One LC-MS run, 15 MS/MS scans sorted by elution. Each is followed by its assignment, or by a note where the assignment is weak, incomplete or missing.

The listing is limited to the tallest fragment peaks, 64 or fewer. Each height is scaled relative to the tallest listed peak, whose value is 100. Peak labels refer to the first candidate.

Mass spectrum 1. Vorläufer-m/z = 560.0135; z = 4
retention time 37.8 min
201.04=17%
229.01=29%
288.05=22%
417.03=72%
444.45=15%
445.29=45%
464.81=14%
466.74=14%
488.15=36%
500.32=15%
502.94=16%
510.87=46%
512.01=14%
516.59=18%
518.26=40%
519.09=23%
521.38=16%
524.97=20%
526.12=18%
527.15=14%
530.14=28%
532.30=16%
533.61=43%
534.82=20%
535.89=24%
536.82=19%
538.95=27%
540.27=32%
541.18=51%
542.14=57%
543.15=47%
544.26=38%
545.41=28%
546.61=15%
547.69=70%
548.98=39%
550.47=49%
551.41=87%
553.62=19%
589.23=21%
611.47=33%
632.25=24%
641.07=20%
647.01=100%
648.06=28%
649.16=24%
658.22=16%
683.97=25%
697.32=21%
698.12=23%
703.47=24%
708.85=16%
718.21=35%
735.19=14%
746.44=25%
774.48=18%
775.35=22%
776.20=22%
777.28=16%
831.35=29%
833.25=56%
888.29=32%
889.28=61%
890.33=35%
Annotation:
ion	m/z
y6	774.48
y7 +G	831.35
y8 +G	888.29
y10(2+) +RG	551.41
b5	532.30
b6 +G	589.23
b18(2+)	775.35
b20(2+) +NN	889.28
b16(2+) or b8	703.47
Candidates, best first: {"GGFNRGGGGGGFNRGGGSNNHFR as its M+1 isotope": 0.60, "VSIDGSESVAGTGMIGENEQEK": 0.10}
The fragments do not clearly separate these candidates.

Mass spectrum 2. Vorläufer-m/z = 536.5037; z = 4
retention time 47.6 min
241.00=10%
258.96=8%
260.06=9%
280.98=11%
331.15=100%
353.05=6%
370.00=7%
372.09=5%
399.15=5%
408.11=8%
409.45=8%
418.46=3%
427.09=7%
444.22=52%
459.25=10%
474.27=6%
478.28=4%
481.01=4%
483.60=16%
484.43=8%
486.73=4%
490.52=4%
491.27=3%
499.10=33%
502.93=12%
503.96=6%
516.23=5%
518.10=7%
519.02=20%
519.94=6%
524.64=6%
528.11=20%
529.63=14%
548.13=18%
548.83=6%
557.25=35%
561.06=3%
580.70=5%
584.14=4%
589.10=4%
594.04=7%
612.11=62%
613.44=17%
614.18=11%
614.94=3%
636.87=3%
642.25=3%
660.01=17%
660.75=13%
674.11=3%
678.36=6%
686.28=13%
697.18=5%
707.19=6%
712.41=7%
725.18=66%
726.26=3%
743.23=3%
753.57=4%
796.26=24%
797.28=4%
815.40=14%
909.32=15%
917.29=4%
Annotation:
ion	m/z
y5	612.11
y6 +L	725.18
y8(2+) +IQ	483.60
y9(2+) +E	548.13
y10(2+) +M	614.18
y10(3+)	409.45
y11(2+) +E	678.36
b2 +KM	260.06
b5 +EGD	561.06
b5(2+)	280.98
b6 +L	674.11
b8 +NE	917.29
b8(2+)	459.25
b9(2+) +M	524.64
y6-H2O	707.19
y6+i	726.26
Candidates, best first: {"KMEGDLNEMEIQLNHAN[Deamidated]R": 0.60, "KMEGDLNEMEIQLN[Deamidated]HANR": 0.30}
Localization is not certain.

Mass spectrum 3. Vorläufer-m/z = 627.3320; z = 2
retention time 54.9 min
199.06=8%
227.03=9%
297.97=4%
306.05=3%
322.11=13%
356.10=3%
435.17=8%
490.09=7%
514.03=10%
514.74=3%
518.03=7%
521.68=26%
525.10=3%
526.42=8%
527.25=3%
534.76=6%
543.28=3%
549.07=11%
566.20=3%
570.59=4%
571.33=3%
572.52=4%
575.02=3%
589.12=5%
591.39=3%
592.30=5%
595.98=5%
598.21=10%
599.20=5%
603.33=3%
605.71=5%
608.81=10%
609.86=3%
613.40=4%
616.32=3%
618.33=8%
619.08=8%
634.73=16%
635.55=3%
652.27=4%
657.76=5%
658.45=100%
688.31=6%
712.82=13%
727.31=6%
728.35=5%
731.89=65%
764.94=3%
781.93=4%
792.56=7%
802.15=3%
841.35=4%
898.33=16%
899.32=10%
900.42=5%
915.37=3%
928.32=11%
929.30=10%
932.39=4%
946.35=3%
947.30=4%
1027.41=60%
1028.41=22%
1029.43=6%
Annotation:
ion	m/z
y2 +FR	322.11
y3 +I	435.17
y4 +Y	598.21
y5 +E	727.31
y6 +N	841.35
y7 +G	898.33
y8 +E	1027.41
y8(2+)	514.03
b2 +LI	227.03
b3 +E	356.10
b8	932.39
b8-NH3	915.37
a2	199.06
prec-H2O(2+)	618.33
y4+i	599.20
y7+i	899.32
y8+i	1028.41
Candidates, best first: {"LIEGNEYIFR": 0.90}
Molecular formula: C58H88N14O17
Mass error: +3.4 ppm

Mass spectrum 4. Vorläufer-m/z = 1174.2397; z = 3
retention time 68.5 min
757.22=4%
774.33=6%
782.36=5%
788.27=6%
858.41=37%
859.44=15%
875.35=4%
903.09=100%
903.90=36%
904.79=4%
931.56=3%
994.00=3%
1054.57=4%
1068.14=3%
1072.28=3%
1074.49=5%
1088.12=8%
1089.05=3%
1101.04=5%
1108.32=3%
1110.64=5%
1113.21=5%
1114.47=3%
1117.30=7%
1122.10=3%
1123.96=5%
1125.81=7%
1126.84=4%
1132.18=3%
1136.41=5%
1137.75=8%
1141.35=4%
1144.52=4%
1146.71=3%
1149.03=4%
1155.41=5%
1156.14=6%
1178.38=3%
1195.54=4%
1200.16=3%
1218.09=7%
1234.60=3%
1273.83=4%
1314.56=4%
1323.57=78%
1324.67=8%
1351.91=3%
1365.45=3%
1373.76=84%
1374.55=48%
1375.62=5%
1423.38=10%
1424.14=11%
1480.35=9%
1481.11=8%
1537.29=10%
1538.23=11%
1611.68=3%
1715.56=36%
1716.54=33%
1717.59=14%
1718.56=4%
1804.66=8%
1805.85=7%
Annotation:
ion	m/z
y8	858.41
y18(2+)	931.56
y23(2+)	1218.09
y25(2+) +PL	1323.57
y26(2+) +T	1373.76
y27(2+) +V	1423.38
y28(2+) +N	1480.35
y29(2+) +N	1537.29
b7	774.33
b8 +T	875.35
y8+i	859.44
Candidates, best first: {"VAEFNNVTPLSEEEVTSVKDMSPSAETEAPLAK as its M+1 isotope": 0.90}
Molecular formula: C151H243N37O57S

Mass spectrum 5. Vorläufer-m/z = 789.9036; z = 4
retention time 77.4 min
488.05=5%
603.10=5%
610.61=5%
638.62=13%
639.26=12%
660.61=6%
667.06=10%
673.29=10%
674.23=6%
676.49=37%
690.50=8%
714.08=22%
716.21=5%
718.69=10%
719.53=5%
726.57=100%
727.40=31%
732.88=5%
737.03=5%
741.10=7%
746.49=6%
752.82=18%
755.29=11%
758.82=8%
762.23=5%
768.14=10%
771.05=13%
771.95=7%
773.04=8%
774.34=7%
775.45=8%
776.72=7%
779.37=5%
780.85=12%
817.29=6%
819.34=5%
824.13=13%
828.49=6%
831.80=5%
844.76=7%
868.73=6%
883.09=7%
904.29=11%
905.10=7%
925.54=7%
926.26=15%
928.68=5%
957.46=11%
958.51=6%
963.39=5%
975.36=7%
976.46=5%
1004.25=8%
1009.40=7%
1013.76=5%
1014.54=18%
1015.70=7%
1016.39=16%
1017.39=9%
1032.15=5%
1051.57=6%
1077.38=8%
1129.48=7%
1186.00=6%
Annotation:
ion	m/z
y5	673.29
y8 +DDI	1016.39
y9 +L	1129.48
y18(2+)	1051.57
b19(3+)	676.49
b15(2+) or y22(3+)	824.13
y5+i	674.23
y8+i	1017.39
Candidates, best first: {"MHAAYIRPGGVHQDLPLGLLDDIYEFSK as its M+1 isotope": 0.80, "MHAAYIRPGGVHQ[Deamidated]DLPLGLLDDIYEFSK": 0.05}
Either deamidation, or the instrument picked a heavier isotope.

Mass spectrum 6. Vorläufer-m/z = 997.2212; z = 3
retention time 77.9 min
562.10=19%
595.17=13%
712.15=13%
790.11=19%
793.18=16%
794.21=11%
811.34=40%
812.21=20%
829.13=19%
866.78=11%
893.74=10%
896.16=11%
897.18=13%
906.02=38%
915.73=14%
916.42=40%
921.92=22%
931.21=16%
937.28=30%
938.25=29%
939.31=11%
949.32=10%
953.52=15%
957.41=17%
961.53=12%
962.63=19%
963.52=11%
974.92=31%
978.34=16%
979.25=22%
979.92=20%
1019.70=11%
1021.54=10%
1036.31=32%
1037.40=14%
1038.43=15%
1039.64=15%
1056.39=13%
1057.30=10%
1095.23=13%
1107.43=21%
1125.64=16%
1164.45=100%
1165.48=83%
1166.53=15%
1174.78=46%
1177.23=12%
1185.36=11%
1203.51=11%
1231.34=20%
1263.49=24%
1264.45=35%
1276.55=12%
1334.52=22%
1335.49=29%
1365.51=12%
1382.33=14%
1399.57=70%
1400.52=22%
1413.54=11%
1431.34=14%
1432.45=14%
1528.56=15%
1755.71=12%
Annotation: no assignments
Candidates, best first: no reliable match

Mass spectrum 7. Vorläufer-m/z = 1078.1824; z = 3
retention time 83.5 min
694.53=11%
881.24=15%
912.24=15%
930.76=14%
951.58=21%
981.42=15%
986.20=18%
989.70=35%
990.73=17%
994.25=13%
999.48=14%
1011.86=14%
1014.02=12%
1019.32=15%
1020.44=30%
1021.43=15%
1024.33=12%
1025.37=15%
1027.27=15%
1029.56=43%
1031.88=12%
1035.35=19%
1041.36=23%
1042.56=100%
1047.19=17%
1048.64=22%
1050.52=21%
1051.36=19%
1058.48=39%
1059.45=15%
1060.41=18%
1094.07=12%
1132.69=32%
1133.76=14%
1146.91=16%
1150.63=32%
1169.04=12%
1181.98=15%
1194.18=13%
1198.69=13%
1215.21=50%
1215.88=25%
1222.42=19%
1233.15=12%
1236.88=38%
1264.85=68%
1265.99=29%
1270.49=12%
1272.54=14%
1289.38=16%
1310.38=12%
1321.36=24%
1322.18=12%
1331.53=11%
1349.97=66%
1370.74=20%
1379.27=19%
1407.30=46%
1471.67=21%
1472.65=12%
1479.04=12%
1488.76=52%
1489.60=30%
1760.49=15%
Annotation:
ion	m/z
y11	1132.69
y14 +PNQ	1471.67
y19(2+)	1024.33
y23(2+)	1264.85
y25(2+) +DN	1379.27
b16(2+)	881.24
b19(2+) +PNQ	1050.52
b24(2+)	1270.49
b22-H2O(2+)	1169.04
y29(3+) or y10	1035.35
y11+i	1133.76
y14+i	1472.65
Candidates, best first: {"QGSTTDNAC[Carbamidomethyl]HLFAELDPNQPASAIVNFVSK as its M+1 isotope": 0.30, "QGSTTDNAC[Carbamidomethyl]HLFAELDPNQPASAIVN[Deamidated]FVSK": 0.10}

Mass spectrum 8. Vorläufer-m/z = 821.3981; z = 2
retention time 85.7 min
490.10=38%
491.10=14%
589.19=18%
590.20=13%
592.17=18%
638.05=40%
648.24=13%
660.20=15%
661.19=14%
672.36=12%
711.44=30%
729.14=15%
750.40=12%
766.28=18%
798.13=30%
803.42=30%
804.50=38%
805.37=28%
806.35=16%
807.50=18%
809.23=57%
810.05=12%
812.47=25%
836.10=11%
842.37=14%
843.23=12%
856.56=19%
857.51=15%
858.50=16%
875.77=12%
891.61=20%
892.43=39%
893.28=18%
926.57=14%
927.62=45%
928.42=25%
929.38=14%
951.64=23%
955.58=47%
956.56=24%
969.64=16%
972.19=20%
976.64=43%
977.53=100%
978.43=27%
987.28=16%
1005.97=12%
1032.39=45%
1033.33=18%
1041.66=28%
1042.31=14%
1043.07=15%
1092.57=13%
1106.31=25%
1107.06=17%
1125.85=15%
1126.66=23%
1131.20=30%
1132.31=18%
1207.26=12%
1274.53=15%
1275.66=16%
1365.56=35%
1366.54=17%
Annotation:
ion	m/z
y4	490.10
y6 +YL	766.28
y8 +CY	1032.39
y11 +SFV	1365.56
b5-H2O	592.17
prec-H2O(2+)	812.47
y4+i	491.10
y8+i	1033.33
y11+i	1366.54
Candidates, best first: {"LYSFVCYYLDDLK": 0.70}

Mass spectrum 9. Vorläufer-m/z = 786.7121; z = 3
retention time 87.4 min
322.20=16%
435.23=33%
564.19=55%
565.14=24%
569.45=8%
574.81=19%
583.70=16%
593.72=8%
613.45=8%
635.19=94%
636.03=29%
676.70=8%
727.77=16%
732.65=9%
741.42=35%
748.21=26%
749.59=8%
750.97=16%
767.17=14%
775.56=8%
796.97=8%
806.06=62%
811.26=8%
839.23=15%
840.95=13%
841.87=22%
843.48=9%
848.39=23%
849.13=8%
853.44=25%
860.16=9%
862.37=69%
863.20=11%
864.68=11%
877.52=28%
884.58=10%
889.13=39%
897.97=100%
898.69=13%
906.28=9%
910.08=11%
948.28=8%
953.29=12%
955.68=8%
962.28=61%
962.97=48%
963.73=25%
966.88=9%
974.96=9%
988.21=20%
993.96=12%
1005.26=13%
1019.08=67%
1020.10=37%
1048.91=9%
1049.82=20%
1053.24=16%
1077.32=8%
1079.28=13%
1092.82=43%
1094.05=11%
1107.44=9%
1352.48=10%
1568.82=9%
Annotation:
ion	m/z
y2 +FR	322.20
y3 +I	435.23
y4 +E	564.19
y5 +A	635.19
y6 +L	748.21
y7 +E	877.52
y9 +AE	1077.32
y18(2+)	1049.82
b9	1053.24
b10(2+) +I	583.70
b12 +DA	1352.48
b12(2+)	676.70
b13(2+) +E	741.42
b14(2+) +E	806.06
b15(2+) +L	862.37
b16(2+) +A	897.97
b17(2+) +E	962.28
b18(2+) +I	1019.08
b19(2+) +F	1092.82
b10-H2O(2+)	574.81
b14-H2O(2+)	796.97
b15-H2O(2+)	853.44
b17-H2O(2+)	953.29
y4+i	565.14
y5+i	636.03
Candidates, best first: {"IFDRN[Deamidated]ADGYIDAEELAEIFR": 0.80}

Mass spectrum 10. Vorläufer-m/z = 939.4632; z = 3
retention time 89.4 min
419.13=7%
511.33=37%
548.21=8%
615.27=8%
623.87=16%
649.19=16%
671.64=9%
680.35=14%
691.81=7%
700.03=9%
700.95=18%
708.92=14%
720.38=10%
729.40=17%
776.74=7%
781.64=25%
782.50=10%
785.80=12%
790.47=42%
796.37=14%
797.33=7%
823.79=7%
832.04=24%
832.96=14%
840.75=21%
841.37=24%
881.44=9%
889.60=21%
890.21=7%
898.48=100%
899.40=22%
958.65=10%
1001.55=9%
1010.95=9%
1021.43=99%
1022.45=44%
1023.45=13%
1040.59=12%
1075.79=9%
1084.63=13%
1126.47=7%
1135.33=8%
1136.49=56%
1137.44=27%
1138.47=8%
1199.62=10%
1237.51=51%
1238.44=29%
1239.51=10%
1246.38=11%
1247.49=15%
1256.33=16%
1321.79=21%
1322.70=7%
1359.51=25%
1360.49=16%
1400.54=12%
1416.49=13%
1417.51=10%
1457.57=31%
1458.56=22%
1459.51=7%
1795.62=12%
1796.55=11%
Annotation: no assignments
Candidates, best first: no reliable match

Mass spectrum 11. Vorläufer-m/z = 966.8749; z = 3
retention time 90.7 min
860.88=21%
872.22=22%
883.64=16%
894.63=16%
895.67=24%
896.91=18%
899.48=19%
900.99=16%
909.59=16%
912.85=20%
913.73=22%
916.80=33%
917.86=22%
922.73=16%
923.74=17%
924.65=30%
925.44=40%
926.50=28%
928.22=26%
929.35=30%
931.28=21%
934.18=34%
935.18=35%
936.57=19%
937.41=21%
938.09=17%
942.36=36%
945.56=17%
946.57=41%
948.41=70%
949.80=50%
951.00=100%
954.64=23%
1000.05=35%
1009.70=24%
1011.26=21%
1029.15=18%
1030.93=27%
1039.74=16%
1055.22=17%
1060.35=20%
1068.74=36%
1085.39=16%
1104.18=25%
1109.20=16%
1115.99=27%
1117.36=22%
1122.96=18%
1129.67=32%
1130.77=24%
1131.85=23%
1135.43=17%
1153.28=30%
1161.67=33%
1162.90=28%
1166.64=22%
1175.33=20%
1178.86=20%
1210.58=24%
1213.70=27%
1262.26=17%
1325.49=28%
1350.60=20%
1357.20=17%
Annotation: no assignments
Candidates, best first: no reliable match

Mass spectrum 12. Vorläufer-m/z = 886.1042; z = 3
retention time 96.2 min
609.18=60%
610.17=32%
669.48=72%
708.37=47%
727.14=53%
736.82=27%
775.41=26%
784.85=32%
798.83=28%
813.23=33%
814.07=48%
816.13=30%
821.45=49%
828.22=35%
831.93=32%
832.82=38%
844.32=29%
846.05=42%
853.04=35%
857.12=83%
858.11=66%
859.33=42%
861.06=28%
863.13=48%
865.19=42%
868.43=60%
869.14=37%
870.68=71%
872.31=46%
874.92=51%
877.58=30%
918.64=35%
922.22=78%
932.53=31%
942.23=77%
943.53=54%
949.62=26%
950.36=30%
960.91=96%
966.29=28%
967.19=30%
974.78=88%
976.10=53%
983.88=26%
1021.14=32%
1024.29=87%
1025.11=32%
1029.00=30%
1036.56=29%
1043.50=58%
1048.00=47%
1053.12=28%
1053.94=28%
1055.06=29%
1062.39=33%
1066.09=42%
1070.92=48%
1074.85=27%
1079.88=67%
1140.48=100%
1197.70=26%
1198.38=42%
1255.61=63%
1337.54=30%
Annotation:
ion	m/z
y5	609.18
y6 +V	708.37
y7 +L	821.45
y8 +Q	949.62
y11 +PYQ	1337.54
y11(2+)	669.48
y12(2+) +D	727.14
y15(2+) +EFN	922.22
y19(2+)	1140.48
y20(2+) +D	1197.70
b7	813.23
b8 +E	942.23
b18(2+)	1074.85
b20(2+) +TF	1198.38
y5+i	610.17
Candidates, best first: {"NFDPPIEEFNDPYQQLVTTFIK as its M+1 isotope": 0.55, "NFDPPIEEFN[Deamidated]DPYQQLVTTFIK": 0.30}

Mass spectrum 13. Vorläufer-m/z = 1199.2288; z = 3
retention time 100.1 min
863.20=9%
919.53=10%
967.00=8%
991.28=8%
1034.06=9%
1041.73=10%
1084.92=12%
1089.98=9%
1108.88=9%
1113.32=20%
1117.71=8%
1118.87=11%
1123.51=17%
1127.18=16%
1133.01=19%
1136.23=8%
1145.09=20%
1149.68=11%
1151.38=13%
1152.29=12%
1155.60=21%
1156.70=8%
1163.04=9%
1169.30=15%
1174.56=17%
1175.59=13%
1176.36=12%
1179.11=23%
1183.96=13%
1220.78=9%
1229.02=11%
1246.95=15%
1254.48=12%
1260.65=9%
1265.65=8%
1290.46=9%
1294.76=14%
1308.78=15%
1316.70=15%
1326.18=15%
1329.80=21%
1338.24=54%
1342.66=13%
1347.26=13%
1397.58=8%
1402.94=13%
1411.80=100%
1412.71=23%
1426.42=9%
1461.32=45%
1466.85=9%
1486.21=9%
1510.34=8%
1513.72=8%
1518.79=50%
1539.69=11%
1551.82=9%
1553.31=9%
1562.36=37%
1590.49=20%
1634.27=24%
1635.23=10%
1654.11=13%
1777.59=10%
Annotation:
ion	m/z
y15(2+)	919.53
y17(2+) +TQ	1034.06
y19(2+) +DQ	1155.60
y20(2+) +F	1229.02
y21(2+) +M	1294.76
y22(2+) +S	1338.24
y23(2+) +F	1411.80
y24(2+) +V	1461.32
y25(2+) +N[Deamidated]	1518.79
y26(2+) +S	1562.36
y28(2+) +GS	1634.27
y29(3+) +E	1133.01
b29(2+)	1590.49
b30(2+) +Q	1654.11
y10-H2O	1174.56
y10-H2O+i	1175.59
Candidates, best first: {"AGAEGSSN[Deamidated]VFSMFDQTQIQEFKEAFTVIDQNR": 0.85}
Molecular formula: C156H235N41O55S
Mass error: +2.0 ppm

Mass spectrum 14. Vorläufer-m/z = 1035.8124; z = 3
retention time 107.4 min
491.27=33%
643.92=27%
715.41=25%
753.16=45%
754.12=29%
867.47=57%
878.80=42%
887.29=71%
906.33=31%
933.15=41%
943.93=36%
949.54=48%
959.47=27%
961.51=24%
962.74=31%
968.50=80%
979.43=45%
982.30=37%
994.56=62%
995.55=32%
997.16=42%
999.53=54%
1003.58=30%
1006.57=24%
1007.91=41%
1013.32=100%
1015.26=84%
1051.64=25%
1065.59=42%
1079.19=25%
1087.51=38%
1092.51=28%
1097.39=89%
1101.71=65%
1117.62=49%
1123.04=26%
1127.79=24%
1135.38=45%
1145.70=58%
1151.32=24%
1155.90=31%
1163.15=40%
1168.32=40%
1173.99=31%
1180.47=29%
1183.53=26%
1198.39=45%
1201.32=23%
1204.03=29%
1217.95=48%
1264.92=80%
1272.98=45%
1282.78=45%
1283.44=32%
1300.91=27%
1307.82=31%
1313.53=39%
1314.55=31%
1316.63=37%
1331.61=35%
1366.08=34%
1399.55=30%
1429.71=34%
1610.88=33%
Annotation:
ion	m/z
y4	491.27
y6 +DF	753.16
y12(2+)	715.41
y15(2+) +C[Carbamidomethyl]AL	887.29
y16(2+) +I	943.93
y17(2+) +T	994.56
y20(2+) +ELA	1151.32
b9	933.15
b11 +LA	1117.62
b13 +TI	1331.61
b24(2+)	1307.82
b12-NH3	1201.32
Candidates, best first: {"AGQYDGLVELATIC[Carbamidomethyl]ALC[Carbamidomethyl]NDSSLDFNETK as its M+1 isotope": 0.45}

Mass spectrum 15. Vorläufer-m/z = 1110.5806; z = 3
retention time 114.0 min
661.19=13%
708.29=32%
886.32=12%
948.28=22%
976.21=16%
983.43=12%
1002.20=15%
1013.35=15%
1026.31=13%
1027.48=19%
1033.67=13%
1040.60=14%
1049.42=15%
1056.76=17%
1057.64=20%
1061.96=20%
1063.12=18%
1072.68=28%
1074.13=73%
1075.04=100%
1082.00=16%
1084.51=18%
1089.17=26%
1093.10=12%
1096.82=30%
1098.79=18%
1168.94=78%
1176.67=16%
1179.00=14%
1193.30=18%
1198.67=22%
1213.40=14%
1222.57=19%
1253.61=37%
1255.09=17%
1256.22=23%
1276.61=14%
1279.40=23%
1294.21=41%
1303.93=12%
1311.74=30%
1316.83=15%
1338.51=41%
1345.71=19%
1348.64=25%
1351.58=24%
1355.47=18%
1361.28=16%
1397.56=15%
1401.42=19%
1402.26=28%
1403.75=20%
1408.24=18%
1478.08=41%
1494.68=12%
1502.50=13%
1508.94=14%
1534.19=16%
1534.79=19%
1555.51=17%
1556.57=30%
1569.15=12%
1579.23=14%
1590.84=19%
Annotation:
ion	m/z
y6	708.29
y22(2+)	1222.57
y23(2+) +I	1279.40
b9	886.32
b21(2+)	1084.51
b23(2+) +LD	1198.67
b24(2+) +I	1255.09
b25(2+) +L	1311.74
b26(2+) +S	1355.47
b28(2+) +DM	1478.08
b29(2+) +L	1534.79
y12-NH3	1345.71
y9 or b20(2+)	1049.42
Candidates, best first: {"ITGQ[Deamidated]LTSAIAQQEDVAVQLEALDILSDMLSR": 0.45}

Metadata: Digestion was done with trypsin. Fragmentation was done with CID. Low-resolution MS/MS; allow 0.5 m/z on fragment masses.